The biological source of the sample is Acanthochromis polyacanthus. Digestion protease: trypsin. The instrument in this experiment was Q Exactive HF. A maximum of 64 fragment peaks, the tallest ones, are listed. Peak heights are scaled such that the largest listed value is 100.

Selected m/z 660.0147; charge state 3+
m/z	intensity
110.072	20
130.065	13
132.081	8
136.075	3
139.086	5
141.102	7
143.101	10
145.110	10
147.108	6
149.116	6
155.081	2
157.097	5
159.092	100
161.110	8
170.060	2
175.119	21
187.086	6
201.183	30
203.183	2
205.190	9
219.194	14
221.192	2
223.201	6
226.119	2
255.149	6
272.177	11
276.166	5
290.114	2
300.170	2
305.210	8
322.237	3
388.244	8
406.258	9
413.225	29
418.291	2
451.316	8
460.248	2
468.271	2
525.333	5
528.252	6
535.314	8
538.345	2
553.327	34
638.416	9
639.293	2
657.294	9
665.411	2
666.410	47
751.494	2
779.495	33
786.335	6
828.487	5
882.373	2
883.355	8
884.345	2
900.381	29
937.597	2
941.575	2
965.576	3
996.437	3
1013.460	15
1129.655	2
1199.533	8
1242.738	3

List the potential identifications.
1. (+304.21)-TFLIWINEEDHTR: 99%

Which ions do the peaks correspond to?
Imm-W	159.092
b3	666.410
b2	553.327
b4	779.495
y3	413.225
y7	900.381
y1	175.119
Imm-H	110.072
y8	1013.460
IW-28 internal	272.177
b1	406.258
a3	638.416
y5	657.294
y7-17	883.355
intact tag	305.210
y9	1199.533
b2-18	535.314
y4	528.252
y6	786.335
y2	276.166
a2	525.333
b5	965.576
y8-17	996.437
IW internal	300.170
y7-18	882.373

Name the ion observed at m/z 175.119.
mz=175.119; ion=y1; description=the last residue (R), charge 1+